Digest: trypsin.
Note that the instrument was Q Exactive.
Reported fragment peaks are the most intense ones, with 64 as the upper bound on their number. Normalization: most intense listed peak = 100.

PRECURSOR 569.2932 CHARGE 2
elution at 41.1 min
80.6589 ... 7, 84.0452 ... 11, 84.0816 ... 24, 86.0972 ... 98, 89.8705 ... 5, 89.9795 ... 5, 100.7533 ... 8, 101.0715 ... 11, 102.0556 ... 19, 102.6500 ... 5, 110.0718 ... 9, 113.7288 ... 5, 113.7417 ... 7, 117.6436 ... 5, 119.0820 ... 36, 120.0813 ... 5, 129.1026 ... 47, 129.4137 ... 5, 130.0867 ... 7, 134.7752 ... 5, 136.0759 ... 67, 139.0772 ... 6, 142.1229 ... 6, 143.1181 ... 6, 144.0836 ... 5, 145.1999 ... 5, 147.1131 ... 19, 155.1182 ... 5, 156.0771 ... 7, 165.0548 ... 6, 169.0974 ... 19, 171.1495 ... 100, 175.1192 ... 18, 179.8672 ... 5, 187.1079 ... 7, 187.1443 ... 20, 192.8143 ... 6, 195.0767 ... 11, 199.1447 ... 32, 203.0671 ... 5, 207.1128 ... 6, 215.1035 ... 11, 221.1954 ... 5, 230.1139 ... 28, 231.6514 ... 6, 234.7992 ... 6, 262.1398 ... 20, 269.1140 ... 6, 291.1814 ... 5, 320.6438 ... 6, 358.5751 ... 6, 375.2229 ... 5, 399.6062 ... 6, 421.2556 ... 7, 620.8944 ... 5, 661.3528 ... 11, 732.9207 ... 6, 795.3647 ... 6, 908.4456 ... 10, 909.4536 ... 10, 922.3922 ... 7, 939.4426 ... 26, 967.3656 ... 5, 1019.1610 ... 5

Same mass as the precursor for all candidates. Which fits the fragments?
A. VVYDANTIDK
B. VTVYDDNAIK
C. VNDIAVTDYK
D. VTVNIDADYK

Answer: A

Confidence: confident, 98%
Matched peaks: 84.0816 (Imm-K-NH3), 86.0972 (Imm-L/I), 129.1026 (y1-H2O), 130.0867 (y1-NH3), 136.0759 (Imm-Y), 147.1131 (y1), 171.1495 (a2), 199.1447 (b2), 262.1398 (y2), 375.2229 (y3), 661.3528 (y6), 939.4426 (y8)